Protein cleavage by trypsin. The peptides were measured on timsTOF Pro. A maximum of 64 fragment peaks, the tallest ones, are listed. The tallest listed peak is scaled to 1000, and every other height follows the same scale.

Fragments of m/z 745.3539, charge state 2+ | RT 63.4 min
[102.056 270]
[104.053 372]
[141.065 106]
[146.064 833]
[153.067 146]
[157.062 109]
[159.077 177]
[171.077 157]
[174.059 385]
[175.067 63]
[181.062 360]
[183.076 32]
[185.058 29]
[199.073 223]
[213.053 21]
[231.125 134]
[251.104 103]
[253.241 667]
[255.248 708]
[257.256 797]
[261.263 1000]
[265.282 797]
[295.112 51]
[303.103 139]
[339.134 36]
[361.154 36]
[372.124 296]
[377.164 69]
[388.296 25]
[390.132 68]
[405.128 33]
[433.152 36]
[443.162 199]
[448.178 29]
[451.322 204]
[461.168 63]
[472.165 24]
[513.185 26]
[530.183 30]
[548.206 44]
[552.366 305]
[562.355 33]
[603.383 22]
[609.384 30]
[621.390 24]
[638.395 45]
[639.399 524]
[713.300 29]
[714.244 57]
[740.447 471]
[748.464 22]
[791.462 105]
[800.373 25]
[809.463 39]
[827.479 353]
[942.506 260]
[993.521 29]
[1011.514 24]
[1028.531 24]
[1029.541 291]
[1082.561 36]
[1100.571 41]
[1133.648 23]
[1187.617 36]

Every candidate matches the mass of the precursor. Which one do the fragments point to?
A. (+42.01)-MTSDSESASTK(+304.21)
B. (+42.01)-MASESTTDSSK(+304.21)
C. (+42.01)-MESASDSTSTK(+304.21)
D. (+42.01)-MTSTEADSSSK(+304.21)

C

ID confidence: 99%
Peaks accounted for: [(102.056, "immonium E"), (104.053, "immonium M"), (141.065, "internal SA-18"), (146.064, "a1"), (159.077, "internal SA"), (174.059, "b1"), (303.103, "b2"), (372.124, "b3-18"), (377.164, "internal STST"), (390.132, "b3"), (443.162, "b4-18"), (451.322, "y1"), (461.168, "b4"), (530.183, "b5-18"), (548.206, "b5"), (552.366, "y2"), (621.390, "y3-18"), (639.399, "y3"), (740.447, "y4"), (809.463, "y5-18"), (827.479, "y5"), (942.506, "y6"), (1011.514, "y7-18"), (1029.541, "y7"), (1082.561, "y8-18"), (1100.571, "y8"), (1187.617, "y9")]